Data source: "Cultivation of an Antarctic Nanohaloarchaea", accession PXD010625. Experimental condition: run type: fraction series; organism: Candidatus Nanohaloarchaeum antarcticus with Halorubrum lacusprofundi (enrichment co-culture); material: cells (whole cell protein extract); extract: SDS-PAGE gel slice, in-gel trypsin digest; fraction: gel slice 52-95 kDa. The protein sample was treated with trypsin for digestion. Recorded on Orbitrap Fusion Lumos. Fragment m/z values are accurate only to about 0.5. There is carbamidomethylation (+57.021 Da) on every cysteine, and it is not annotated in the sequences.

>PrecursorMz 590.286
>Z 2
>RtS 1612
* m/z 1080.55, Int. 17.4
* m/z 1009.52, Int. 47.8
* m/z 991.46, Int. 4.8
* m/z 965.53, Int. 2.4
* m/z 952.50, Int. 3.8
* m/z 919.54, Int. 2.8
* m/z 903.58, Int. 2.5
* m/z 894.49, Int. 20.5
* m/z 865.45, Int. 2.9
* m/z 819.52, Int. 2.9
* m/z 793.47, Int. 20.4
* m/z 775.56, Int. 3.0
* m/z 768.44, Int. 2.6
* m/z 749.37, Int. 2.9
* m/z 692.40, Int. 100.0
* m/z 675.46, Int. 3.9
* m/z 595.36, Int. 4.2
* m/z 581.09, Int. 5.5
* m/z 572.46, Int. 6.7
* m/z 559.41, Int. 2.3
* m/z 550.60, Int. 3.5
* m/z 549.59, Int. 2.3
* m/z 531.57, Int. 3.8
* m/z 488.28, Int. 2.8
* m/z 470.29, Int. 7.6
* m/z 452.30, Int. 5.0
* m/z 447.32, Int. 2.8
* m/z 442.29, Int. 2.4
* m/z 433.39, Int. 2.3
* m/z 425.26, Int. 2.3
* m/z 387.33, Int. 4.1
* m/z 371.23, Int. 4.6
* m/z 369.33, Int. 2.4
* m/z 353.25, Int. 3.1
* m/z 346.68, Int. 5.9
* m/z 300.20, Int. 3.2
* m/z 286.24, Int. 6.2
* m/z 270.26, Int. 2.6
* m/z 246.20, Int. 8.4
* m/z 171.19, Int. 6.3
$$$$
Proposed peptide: VADTTPFSDAR
Chance of being right: 0.99
Mods: none
Calculated mass: 1178.5568 Da
Explained intensity: 77%
Order taken from the database: F7-S8, A10-R11
Annotated peaks: 246.20 [y_2], 595.36 [y_5], 692.40 [y_6], 793.47 [y_7], 894.49 [y_8], 1009.52 [y_9], 1080.55 [y_10], 171.19 [b_2], 286.24 [b_3], 387.33 [b_4], 488.28 [b_5], 819.52 [b_8], 675.46 [y_6-NH3], 775.56 [y_7-H2O], 991.46 [y_9-H2O], 369.33 [b_4-H2O], 470.29 [b_5-H2O]